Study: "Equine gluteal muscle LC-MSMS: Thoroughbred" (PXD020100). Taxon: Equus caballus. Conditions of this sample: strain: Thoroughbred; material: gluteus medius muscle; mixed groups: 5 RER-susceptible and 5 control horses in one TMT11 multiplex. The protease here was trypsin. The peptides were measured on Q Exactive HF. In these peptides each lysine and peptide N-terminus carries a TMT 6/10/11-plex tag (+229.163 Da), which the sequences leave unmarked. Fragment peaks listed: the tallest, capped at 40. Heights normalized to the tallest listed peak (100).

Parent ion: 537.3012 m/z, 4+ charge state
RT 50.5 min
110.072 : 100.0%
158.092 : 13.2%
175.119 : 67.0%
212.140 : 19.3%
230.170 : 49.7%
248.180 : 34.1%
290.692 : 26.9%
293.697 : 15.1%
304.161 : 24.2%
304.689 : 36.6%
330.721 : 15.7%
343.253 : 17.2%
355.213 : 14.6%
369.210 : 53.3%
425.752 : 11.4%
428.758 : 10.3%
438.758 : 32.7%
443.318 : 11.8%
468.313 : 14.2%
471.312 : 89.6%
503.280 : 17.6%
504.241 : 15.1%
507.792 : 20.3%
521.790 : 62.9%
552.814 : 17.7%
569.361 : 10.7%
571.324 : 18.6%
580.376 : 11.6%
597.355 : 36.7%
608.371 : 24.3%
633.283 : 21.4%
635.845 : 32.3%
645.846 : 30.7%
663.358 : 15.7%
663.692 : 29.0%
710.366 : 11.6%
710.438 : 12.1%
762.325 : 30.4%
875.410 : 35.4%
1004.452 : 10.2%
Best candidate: VRELEGEVESEQKR, 99%
Modifications: only the fixed ones | Formula: C85[13C]8H158N24[15N]2O31 | Theoretical neutral mass: 2145.1795 Da | Precursor error: -1.8 ppm | Matched intensity: 40% | Backbone bonds with an ion: 7 of 13 | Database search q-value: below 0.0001 | Order taken from the database: V1-L4, G6-E7, S10-E11, Q12-K13
Peak assignments: y1 +R = 175.12, y3^2 +QK = 330.72, y5^2 +SE = 438.76, y6^2 +E = 503.28, y7^2 +V = 552.81, y9^2 +GE = 645.85, y10^2 +E = 710.37, b5^2 = 428.76, b7^2 +GE = 521.79, b8^2 +V = 571.32, b9^2 +E = 635.85, y1-NH3 = 158.09, b2-NH3 = 468.31, b3-NH3 = 597.36, b4-NH3 = 710.44, intact tag = 230.17
Likely also present: LQHELEEAEER, 3+, precursor 537.94. Ions: y2 = 304.16, b2 = 471.31, y4 = 504.24, b3 = 608.37, y5 = 633.28, y6 = 762.33, y7 = 875.41, y8 = 1004.45